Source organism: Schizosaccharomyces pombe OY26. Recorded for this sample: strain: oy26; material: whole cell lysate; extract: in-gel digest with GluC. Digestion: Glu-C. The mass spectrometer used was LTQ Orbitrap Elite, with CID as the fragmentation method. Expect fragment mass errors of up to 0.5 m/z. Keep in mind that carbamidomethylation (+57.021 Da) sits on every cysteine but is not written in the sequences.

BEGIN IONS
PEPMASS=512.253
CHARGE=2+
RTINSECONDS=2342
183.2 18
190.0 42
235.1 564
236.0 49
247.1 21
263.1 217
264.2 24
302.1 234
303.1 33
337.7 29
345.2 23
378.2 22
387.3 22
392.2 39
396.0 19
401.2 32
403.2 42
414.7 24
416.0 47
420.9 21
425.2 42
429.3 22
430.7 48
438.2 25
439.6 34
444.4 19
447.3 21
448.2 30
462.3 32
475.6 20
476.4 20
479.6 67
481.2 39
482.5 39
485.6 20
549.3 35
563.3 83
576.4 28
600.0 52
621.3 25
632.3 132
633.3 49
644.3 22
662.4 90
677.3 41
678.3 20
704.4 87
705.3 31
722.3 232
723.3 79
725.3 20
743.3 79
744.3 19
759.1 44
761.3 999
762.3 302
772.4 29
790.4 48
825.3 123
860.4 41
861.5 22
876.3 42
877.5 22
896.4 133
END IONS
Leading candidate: YVEKTTPGE
Confidence: secure, 99%
Monoisotopic mass: 1022.4920 Da; Backbone bonds with an ion: 6 of 8; Protein match: Valine--tRNA ligase (vas2, O75005); Position in protein: 74-82; Species: Schizosaccharomyces pombe
Fragment annotation: 761.3 -> y7; 235.1 -> a2; 762.3 -> y7 13C; 302.1 -> y3; 722.3 -> b6; 263.1 -> b2; 632.3 -> y6; 704.4 -> b6-H2O; 743.3 -> y7-H2O; 723.3 -> b6 13C; 633.3 -> y6 13C; 403.2 -> y4; 876.3 -> b8; 860.4 -> y8; 392.2 -> b3; 621.3 -> b5; 861.5 -> y8 13C; 877.5 -> b8 13C